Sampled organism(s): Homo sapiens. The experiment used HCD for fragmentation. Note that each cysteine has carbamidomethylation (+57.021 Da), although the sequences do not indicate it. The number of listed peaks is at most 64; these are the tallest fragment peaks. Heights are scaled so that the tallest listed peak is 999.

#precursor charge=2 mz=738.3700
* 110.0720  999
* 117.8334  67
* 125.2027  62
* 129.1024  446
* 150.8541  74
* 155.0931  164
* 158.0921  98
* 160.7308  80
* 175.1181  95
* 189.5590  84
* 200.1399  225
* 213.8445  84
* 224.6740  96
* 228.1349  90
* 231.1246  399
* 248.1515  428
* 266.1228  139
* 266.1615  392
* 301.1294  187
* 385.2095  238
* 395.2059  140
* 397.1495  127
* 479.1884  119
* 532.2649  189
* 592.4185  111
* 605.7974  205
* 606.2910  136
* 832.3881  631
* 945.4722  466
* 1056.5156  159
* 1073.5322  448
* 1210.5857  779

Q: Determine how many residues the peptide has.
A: The peptide is 11 residues long.

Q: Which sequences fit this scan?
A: {"HKHQIHYHYGR": "90%"}

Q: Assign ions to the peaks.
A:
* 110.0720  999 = immonium H
* 117.8334  67 = ?
* 125.2027  62 = ?
* 129.1024  446 = ?
* 150.8541  74 = ?
* 155.0931  164 = ?
* 158.0921  98 = y1-NH3
* 160.7308  80 = ?
* 175.1181  95 = y1
* 189.5590  84 = ?
* 200.1399  225 = ?
* 213.8445  84 = ?
* 224.6740  96 = ?
* 228.1349  90 = ?
* 231.1246  399 = ?
* 248.1515  428 = b2-H2O
* 266.1228  139 = ?
* 266.1615  392 = b2
* 301.1294  187 = int. HY
* 385.2095  238 = b3-H2O
* 395.2059  140 = y3
* 397.1495  127 = ?
* 479.1884  119 = ?
* 532.2649  189 = y4
* 592.4185  111 = ?
* 605.7974  205 = y9^2
* 606.2910  136 = ?
* 832.3881  631 = y6
* 945.4722  466 = y7
* 1056.5156  159 = y8-NH3
* 1073.5322  448 = y8
* 1210.5857  779 = y9